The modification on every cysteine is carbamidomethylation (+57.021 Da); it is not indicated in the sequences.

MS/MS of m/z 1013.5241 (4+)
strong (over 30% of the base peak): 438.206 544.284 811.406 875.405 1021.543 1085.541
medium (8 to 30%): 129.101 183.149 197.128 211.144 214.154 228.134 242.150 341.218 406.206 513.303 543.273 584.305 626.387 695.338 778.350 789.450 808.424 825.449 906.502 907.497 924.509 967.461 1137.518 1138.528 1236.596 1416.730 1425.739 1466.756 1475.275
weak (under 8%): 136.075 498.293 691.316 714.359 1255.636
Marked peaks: 136.08 = imm Y; 183.15 = int PL-CO; 197.13 = int VP; 211.14 = int PL; 214.15 = a2; 228.13 = int VQ; 242.15 = b2; 341.22 = b3; 406.21 = y8-CH4SO^2; 438.21 = y8^2; 498.29 = int PSSLI; 543.27 = y10^2; 544.28 = y5; 691.32 = y6; 695.34 = b6-NH3; 778.35 = y7; 808.42 = b7-NH3; 811.41 = y8-CH4SO; 825.45 = b7; 875.41 = y8; 906.50 = b8-H2O; 924.51 = b8; 1021.54 = y10-CH4SO; 1085.54 = y10; 1425.74 = b25-NH3^2; 1475.28 = b26-NH3^2
Possible sequences:
* QLVQENLVKPSSLIYPLFVHDEETSVPIPSM[Oxidation]PGQSR (strong)
PTMs: oxidation on M31
Monoisotopic mass: 4050.0772 Da
Mass error: -2.4 ppm
Cleavages seen: 9 of 35
Protein: Delta-aminolevulinic acid dehydratase (PBGS, S8F7E9)
Species: Toxoplasma gondii
Observed mass: 4050.067 Da
Stretches of unproven order: Q1-L2, Q4-L7, K9-V26, P27-I28, P32-R36

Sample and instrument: The sample under study is from Toxoplasma gondii ME49. Conditions of this sample: strain: ME49; extract: in-gel tryptic digest. Protease: trypsin. Spectra from Orbitrap Eclipse.